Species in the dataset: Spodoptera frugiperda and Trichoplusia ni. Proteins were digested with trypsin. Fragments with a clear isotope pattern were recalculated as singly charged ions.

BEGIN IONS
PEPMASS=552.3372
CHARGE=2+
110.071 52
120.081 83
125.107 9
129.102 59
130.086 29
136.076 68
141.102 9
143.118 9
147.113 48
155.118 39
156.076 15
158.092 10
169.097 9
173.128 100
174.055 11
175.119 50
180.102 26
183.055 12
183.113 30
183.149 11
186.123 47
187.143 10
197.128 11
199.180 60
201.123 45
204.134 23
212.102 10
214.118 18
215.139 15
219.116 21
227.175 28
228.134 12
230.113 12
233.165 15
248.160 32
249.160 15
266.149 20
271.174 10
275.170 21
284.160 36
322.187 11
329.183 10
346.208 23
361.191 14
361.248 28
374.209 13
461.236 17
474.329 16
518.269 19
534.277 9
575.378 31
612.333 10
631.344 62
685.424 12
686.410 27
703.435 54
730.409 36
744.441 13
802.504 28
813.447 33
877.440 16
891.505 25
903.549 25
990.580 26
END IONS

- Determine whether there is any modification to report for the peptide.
  No reportable modification.

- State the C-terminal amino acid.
  The residue is lysine (K).

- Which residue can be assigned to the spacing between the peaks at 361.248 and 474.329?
  The interval measures 113.081 and matches leucine or isoleucine (L/I), residue mass 113.084.

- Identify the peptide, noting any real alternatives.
  LSTVQTLLTK
Reliability: almost certain

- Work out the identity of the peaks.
  147.11 -> y1 | 248.16 -> y2 | 361.25 -> y3 | 474.33 -> y4 | 575.38 -> y5 | 703.44 -> y6 | 802.50 -> y7 | 903.55 -> y8 | 990.58 -> y9 | 201.12 -> b2 | 129.10 -> y1-H2O | 130.09 -> y1-NH3 | 685.42 -> y6-H2O | 686.41 -> y6-NH3 | 183.11 -> b2-H2O | 284.16 -> b3-H2O | 612.33 -> b6-H2O | 173.13 -> a2 | 329.18 -> int. TVQ

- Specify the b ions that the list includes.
  b2.

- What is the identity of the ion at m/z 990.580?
  m/z 990.580 corresponds to y9, i.e. the last 9 residues (STVQTLLTK), charge 1+.

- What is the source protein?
  Spectrin alpha chain isoform X1 (LOC118262349, A0A9R0DVP7, Spodoptera frugiperda), residues 1981 to 1990; the same sequence is also encoded elsewhere (other genes: 1).